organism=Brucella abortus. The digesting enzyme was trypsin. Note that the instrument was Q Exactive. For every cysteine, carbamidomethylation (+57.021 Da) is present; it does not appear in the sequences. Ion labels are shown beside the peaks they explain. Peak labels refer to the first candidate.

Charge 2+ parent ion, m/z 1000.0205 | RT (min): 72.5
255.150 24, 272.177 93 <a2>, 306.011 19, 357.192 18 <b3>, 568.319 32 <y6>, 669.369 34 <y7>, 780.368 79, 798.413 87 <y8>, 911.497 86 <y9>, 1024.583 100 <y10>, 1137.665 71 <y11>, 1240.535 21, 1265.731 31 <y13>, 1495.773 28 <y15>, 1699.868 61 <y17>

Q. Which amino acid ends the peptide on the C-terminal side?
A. Arginine (R)

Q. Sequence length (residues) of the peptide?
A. The peptide is 19 residues long.

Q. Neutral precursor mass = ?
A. 1998.026 Da, calculated as (m/z − 1.00728) × 2.

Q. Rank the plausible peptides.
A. WIGFDDGALLIETPAGPAR 0.99

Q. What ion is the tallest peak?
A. mz=1024.583; ion=y10; description=the last 10 residues (LIETPAGPAR), charge 1+

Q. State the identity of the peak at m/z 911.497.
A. The peak at m/z 911.497 is the ion y9, which here means the last 9 residues (IETPAGPAR), charge 1+.